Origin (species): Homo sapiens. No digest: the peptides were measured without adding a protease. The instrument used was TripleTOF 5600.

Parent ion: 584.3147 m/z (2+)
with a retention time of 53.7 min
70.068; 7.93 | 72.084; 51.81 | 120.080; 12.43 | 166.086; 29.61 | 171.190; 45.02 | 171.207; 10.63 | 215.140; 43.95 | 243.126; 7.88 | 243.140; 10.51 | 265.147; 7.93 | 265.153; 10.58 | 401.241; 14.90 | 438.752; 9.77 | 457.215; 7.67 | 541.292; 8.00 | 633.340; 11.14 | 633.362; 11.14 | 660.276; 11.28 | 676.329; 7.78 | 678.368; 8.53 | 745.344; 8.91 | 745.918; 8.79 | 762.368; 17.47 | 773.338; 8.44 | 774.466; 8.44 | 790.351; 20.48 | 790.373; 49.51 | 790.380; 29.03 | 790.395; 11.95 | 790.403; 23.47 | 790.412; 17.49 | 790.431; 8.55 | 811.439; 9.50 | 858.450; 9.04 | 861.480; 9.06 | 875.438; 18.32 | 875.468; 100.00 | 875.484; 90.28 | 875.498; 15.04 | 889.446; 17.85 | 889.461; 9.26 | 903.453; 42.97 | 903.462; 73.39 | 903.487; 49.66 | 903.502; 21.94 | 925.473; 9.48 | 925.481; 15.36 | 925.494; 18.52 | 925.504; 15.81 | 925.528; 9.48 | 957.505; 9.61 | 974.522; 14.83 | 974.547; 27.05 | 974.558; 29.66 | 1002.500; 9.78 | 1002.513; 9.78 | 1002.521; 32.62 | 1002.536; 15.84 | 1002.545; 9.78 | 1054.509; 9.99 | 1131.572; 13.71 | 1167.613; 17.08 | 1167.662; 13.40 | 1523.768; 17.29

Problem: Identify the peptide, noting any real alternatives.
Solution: LENYRNLVF
P(correct): 99%

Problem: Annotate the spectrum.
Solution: 120.080 = imm. F | 166.086 = y1 | 215.140 = a2 | 243.140 = b2 | 265.153 = y2 | 676.329 = b5 | 773.338 = b6-NH3 | 790.380 = b6 | 811.439 = y6 | 875.468 = a7 | 903.462 = b7 | 925.494 = y7 | 974.547 = a8 | 1002.536 = b8 | 1054.509 = y8 | 1167.613 = parent

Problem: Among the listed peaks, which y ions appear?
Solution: y1, y2, y6, y7 and y8.

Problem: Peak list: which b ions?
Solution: b2, b5, b6, b7 and b8.